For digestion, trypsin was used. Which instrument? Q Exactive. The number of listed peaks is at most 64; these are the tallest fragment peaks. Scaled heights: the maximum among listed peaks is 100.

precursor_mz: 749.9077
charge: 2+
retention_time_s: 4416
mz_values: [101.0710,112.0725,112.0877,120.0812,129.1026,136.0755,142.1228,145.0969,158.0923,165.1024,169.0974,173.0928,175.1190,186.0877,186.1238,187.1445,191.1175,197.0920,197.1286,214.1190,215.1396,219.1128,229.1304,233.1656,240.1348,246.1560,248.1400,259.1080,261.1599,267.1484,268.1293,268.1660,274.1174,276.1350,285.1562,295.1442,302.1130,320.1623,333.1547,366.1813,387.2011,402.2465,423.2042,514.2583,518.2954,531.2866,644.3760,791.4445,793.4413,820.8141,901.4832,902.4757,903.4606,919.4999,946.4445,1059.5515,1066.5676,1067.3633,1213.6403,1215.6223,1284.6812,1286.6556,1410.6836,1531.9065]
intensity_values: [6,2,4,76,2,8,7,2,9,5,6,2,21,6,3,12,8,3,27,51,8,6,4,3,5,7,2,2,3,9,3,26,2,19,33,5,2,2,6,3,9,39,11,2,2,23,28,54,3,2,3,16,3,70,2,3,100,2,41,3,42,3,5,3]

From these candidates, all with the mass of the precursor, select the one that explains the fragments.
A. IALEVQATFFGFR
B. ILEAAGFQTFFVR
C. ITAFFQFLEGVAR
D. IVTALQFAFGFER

Option C, ITAFFQFLEGVAR. For the b and y ions, the match counts are 1 for A, 1 for B, 11 for C and 2 for D.

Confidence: high, 99%
Fragment ions: y9 (1066.57), Imm-F (120.08), y8 (919.50), y7 (791.44), y11 (1284.68), y10 (1213.64), y4 (402.25), y6 (644.38), b2-H2O (197.13), b3-H2O (268.17), y5 (531.29), y1 (175.12), internal-FQ (276.14), y8-NH3 (902.48), a2 (187.14), internal-FFQ (423.20), internal-FF-CO (267.15), y1-NH3 (158.09), b2 (215.14), internal-AF-CO (191.12), y2 (246.16), internal-AF (219.11), Imm-Q (101.07), internal-FF (295.14), Imm-R-NH3 (112.09), y2-NH3 (229.13), y8-H2O (901.48), internal-AFF (366.18), internal-FL (261.16), internal-FL-CO (233.17), internal-TA (173.09), internal-TAF (320.16), internal-FQ-CO (248.14), internal-TA-CO (145.10), y5-NH3 (514.26)